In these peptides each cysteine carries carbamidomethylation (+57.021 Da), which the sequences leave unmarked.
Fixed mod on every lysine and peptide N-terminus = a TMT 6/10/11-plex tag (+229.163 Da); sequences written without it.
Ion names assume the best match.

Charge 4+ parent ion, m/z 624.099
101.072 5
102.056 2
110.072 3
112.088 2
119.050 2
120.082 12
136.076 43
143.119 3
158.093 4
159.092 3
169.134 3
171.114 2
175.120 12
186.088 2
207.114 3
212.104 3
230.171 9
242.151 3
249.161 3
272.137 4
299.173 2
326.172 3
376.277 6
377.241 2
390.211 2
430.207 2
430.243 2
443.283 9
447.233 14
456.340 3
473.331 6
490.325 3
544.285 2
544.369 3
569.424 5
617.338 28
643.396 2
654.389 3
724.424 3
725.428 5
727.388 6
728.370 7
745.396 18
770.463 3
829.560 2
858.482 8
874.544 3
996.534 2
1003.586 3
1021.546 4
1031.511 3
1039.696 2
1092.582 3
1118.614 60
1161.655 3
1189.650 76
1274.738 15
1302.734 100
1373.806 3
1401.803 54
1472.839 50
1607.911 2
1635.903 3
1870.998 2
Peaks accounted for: y1 +R at 175.120 | y3 +TN at 390.211 | y4 +G at 447.233 | y6 +GL at 617.338 | y7 +Q at 745.396 | y8 +L at 858.482 | y9 +Y at 1021.546 | y10 +A at 1092.582 | b4 at 874.544 | b5 +E at 1003.586 | b6 +D at 1118.614 | b7 +A at 1189.650 | b8 +L at 1302.734 | b9 +V at 1401.803 | b10 +A at 1472.839 | b11 +Y at 1635.903 | y1-NH3 at 158.093 | y2-NH3 at 272.137 | y4-NH3 at 430.207 | y7-H2O at 727.388 | y7-NH3 at 728.370 | a7 at 1161.655 | a8 at 1274.738 | a9 at 1373.806 | a11 at 1607.911 | internal VA-CO at 143.119 | internal VA at 171.114 | internal QG at 186.088 | internal LQ at 242.151 | internal LQG at 299.173 | imm. Q at 101.072 | imm. E at 102.056 | imm. R-NH3 at 112.088 | imm. Y at 136.076 | cleaved tag at 230.171
Likeliest peptide: GKTEEDALVAYLQGLGTNR, near certain, 99%
Share of listed intensity explained: 84%
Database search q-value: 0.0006
Protein: Cbb3-type cytochrome oxidase, monoheme subunit II (ccoO, Q0K9A7)
Position in protein: 187-205
Species: Cupriavidus necator
Observed mass: 2492.367 Da
Stretches of unproven order: G1-E4, G14-L15, T17-N18

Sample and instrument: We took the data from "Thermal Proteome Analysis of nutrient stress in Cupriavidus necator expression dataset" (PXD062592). This one is from Cupriavidus necator H16. Digestion protease: trypsin. The mass spectrometer was Q Exactive. Where isotope peaks gave a fragment's charge, it was converted to its singly charged m/z.